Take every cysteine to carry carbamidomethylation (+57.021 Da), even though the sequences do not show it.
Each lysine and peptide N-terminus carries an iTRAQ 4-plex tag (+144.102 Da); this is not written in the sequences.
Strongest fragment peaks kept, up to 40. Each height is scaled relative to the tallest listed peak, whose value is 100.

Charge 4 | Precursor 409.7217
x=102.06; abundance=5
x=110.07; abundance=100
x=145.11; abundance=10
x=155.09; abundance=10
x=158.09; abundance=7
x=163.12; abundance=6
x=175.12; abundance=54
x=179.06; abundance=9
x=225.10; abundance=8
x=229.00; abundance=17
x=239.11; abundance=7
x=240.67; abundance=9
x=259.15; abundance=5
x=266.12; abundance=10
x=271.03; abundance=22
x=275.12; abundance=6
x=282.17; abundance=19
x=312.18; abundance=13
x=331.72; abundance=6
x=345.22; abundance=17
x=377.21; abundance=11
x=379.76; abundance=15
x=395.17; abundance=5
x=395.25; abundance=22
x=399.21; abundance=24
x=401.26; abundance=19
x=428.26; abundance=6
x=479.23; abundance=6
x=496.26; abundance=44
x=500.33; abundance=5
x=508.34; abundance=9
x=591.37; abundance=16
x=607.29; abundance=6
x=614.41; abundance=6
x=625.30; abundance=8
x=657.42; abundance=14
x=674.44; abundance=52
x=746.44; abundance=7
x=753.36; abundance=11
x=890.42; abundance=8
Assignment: HLITHHQEPSHR, probability 99%
Monoisotopic mass: 1634.8512 Da
Precursor mass error: +4.0 ppm
Matched intensity: 64%
From protein: Cilia- and flagella-associated protein 107 (Cfap107, Q4KKZ1)
Position in protein: 83-94
Taxon: Mus musculus
Measured neutral mass: 1634.858 Da
Order not shown by the fragments: T4-H5
Assigned peaks:
102.06 imm. E
110.07 imm. H
145.11 tag ion
158.09 y1-NH3
175.12 y1
225.10 int SH
239.11 int TH
266.12 int HQ
275.12 int HH
282.17 b1
312.18 y2
395.17 int HQE
395.25 b2
399.21 y3
479.23 y4-NH3
496.26 y4
508.34 b3
591.37 b4-H2O
607.29 y5-H2O
625.30 y5
746.44 b5
753.36 y6
890.42 y7

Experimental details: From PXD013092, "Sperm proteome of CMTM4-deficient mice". The sample material stems from Mus musculus. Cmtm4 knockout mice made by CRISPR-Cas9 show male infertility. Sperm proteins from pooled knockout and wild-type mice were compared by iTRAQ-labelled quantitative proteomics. Proteolytic enzyme: trypsin. The instrument used was Q Exactive.